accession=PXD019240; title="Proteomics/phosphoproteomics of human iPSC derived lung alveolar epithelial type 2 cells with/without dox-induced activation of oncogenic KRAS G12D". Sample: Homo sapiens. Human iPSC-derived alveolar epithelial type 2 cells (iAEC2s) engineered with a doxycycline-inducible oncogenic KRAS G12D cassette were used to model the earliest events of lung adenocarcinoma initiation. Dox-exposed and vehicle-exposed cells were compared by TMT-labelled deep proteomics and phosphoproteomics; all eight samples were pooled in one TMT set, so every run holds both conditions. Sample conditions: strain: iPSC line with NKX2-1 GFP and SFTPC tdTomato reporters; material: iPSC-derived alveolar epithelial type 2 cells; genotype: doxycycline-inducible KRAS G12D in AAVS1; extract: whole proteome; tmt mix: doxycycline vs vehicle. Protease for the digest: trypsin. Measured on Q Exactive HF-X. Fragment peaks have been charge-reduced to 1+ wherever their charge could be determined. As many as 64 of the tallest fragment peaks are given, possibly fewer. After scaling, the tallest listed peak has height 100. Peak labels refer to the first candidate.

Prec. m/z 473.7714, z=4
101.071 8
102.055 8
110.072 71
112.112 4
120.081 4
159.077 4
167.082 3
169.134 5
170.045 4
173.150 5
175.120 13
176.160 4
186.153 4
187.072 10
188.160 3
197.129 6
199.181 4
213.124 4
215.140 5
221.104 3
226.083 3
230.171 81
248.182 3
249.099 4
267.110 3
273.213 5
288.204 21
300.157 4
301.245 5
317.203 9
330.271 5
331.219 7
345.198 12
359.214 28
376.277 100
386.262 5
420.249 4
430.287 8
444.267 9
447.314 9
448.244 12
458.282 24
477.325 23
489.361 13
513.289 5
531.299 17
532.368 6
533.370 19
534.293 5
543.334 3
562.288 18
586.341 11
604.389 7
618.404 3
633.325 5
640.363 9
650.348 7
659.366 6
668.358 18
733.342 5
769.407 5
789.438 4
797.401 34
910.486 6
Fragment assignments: {"y1 +K(tmt)": 376.277, "y3 +EV": 604.389, "b1 +(tmt)-D": 345.198, "b2 +V": 444.267, "b3 +S": 531.299, "b4 +H": 668.358, "b5 +E": 797.401, "b6 +I": 910.486, "b3-H2O": 513.289, "b4-H2O": 650.348, "a1": 317.203, "a4": 640.363, "a5": 769.407, "imm. Q": 101.071, "imm. E": 102.055, "imm. H": 110.072, "cleaved tag": 230.171}
Suggested sequence: (tmt)-DVSHEIIQHEVK(tmt)
Est. probability: 99%
Theoretical neutral mass: 1891.0569 Da | Error: -0.2 ppm | From protein: E3 ubiquitin-protein ligase RBBP6 (RBBP6, Q7Z6E9) | Protein positions: 1379-1390 | Species: Homo sapiens | Neutral mass: 1891.056 Da | Residues whose order the peaks leave open: I7-H9, E10-V11